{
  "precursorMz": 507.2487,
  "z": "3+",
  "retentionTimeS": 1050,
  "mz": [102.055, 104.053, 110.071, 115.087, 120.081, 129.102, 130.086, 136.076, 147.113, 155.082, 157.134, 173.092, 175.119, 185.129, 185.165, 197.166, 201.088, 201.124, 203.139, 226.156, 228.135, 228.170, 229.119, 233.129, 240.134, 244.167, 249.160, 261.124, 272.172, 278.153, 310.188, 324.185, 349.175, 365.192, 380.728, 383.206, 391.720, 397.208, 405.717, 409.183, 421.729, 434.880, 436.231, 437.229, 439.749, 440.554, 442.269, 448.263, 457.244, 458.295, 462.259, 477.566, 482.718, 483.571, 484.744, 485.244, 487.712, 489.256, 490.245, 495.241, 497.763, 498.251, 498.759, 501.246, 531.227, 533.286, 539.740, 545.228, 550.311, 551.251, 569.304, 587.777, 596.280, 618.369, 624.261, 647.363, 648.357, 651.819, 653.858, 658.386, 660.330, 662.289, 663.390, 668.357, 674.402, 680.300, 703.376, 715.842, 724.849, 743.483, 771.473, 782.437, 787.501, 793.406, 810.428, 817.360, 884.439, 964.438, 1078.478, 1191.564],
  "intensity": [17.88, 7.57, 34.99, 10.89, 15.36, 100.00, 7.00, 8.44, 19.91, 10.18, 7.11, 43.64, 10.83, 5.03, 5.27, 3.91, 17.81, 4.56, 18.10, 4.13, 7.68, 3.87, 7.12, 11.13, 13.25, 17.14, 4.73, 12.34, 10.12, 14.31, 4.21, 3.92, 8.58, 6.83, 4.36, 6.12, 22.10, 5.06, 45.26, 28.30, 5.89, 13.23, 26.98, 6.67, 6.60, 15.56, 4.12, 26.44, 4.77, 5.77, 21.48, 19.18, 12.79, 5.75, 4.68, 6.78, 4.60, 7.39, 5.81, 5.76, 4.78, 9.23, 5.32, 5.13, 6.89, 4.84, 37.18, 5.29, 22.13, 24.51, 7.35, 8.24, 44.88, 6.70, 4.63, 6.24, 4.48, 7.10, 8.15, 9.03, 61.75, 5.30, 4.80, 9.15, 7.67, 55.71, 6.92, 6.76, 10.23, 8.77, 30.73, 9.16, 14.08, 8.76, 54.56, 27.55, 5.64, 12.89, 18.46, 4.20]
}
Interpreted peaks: 102.06 = imm(E); 110.07 = imm(H); 120.08 = imm(F); 173.09 = a2; 175.12 = y1; 201.09 = b2; 409.18 = y6++; 436.23 = y3; 440.55 = y10+++; 442.27 = b4; 482.72 = y7++; 483.57 = y11+++; 485.24 = b8++; 501.25 = precursor-H2O+++; 531.23 = y8-NH3++; 539.74 = y8++; 596.28 = y9++; 651.82 = y10-NH3++; 660.33 = y10++; 662.29 = y5-H2O; 680.30 = y5; 703.38 = b6; 715.84 = y11-H2O++; 724.85 = y11++; 817.36 = y6; 964.44 = y7; 1078.48 = y8; 1191.56 = y9
Possible identities:
#1 AEKINFHEDFNR | 99%
PTMs: none | Elemental formula: C67H98N20O21 | Monoisotopic mass: 1518.7215 Da | Bond coverage: 10 of 11 | From protein: Protein pelota homolog (pelA, Q6M133)

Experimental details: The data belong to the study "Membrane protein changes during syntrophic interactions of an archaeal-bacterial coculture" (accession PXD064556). Species in the dataset: Nitratidesulfovibrio vulgaris str. Hildenborough and Methanococcus maripaludis S2. Experimental condition: treatment: monoculture; material: whole cells; medium: CCMA medium, anaerobic, 37 °C; time: stationary phase. Protein digestion was performed with trypsin. Instrument: Orbitrap Exploris 480; fragmentation: HCD.